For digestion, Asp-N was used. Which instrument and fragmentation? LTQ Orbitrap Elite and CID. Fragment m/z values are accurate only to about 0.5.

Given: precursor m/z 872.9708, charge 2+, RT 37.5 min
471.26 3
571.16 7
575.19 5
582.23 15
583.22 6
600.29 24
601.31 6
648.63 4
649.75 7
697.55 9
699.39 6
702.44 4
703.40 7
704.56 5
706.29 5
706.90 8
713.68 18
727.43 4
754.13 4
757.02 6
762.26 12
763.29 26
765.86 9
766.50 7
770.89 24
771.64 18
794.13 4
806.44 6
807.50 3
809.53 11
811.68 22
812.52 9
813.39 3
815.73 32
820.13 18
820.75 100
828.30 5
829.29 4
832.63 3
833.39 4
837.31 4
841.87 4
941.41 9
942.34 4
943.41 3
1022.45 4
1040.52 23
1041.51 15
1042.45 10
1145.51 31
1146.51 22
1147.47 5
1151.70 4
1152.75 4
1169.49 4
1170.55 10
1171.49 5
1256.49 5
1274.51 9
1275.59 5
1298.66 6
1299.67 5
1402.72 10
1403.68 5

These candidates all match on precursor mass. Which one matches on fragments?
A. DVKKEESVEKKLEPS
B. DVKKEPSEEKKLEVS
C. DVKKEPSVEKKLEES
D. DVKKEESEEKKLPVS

B (DVKKEPSEEKKLEVS). b and y ion matches: 9 for A, 18 for B, 10 for C and 10 for D.

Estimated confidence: 99%
Fragment annotation: 820.75: b14^2; 815.73: y14^2; 1145.51: y10; 770.89: b13^2; 600.29: b5; 1146.51: y10 M+1; 582.23: b5-H2O; 1170.55: b10; 1402.72: y12; 765.86: y13^2; 1274.51: y11; 703.40: y6; 601.31: b5 M+1; 1298.66: b11; 1171.49: b10 M+1; 1403.68: y12 M+1; 575.19: y5; 1256.49: y11-H2O; 1299.67: b11 M+1; 1275.59: y11 M+1; 471.26: b4